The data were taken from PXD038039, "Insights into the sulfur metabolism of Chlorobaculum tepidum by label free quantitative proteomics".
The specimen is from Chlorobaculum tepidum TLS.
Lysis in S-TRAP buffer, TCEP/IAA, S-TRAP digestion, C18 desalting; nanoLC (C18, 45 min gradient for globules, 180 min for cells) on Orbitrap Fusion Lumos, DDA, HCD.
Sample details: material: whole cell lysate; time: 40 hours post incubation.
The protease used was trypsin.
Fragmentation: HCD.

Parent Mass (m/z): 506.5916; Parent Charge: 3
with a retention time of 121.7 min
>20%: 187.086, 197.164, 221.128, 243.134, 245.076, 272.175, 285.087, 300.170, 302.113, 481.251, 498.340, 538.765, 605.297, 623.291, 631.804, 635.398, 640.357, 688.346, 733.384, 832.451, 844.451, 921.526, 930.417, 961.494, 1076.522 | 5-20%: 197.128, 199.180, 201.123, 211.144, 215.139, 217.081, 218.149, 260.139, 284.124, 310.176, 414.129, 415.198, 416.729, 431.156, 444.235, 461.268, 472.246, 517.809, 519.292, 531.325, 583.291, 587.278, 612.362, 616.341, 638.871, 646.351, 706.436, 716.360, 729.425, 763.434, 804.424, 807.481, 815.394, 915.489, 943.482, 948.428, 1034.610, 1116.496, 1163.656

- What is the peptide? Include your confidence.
  AALWDEVSDRLDK
How sure: secure, 99%
Could also be: n/a

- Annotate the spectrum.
  1076.522 = y9, 733.384 = y6, 631.804 = y10++, 538.765 = y9++, 832.451 = y7, 961.494 = y8, 623.291 = y10-NH3++, 688.346 = y11++, 481.251 = y8++, 431.156 = internal WDE, 531.325 = y4, 472.246 = y8-H2O++, 716.360 = y6-NH3, 646.351 = y5, 943.482 = y8-H2O, 416.729 = y7++, 415.198 = internal LWD
Likely interfering peptide: KILEINTAHPIIR (3+), giving 498.340 = y4, 635.398 = y5, 706.436 = y6, 807.481 = y7, 921.526 = y8, 1034.610 = y9, 1163.656 = y10